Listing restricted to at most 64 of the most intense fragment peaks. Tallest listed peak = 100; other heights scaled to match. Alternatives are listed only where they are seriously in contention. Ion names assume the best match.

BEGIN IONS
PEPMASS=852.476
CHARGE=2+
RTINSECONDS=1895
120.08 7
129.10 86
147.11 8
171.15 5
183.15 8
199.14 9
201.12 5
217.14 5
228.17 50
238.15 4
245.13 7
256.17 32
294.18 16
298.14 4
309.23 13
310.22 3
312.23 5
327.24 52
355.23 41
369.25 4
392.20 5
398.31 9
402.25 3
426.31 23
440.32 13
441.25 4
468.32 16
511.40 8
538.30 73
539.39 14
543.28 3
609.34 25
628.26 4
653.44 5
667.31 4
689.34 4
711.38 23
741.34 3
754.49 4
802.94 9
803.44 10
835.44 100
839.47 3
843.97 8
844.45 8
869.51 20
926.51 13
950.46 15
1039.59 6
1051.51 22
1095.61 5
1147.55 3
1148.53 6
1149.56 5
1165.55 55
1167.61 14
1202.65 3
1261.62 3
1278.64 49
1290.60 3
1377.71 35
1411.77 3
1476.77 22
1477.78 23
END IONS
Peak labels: 120.08 imm. F; 129.10 y1-18; 147.11 y1; 171.15 internal VV-28; 199.14 internal VV; 217.14 internal PF-28; 228.17 b2; 245.13 internal PF; 294.18 y2; 298.14 internal PEA; 309.23 b3-18; 310.22 b3-17; 312.23 internal VVI; 327.24 b3; 392.20 internal PFF; 398.31 a4; 426.31 b4; 440.32 internal KVVI; 441.25 y3; 511.40 a5; 538.30 y4; 539.39 b5; 609.34 y5; 653.44 b6; 754.49 b7; 802.94 y14^2; 803.44 y14^2 13C; 835.44 y7; 843.97 p-17^2; 869.51 b8; 950.46 y8; 1051.51 y9; 1095.61 b10; 1147.55 y10-18; 1148.53 y10-17; 1165.55 y10; 1278.64 y11; 1377.71 y12; 1476.77 y13; 1477.78 y13 13C
Peptide call: VKVVINTDPEAPFFK
P(correct): 99%
Monoisotopic mass: 1702.9294 Da; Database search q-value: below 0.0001; Source protein: Electron transfer flavoprotein alpha subunit (Celly_1954, F0RD75); Residues: 279-293; Protein's organism: Cellulophaga lytica; Precursor neutral mass: 1702.937 Da

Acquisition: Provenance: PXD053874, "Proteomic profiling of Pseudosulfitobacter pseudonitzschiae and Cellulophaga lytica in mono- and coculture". The study's record names Cellulophaga lytica and Pseudosulfitobacter pseudonitzschiae. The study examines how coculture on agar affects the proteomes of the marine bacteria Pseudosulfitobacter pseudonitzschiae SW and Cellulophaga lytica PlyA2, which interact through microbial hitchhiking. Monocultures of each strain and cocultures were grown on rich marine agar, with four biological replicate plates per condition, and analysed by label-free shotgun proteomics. Recorded for this sample: material: cells from agar colonies; medium: RMAR agar (1.2% agar). The protease here was trypsin. The mass spectrometer used was Orbitrap Exploris 480, with HCD as the fragmentation method.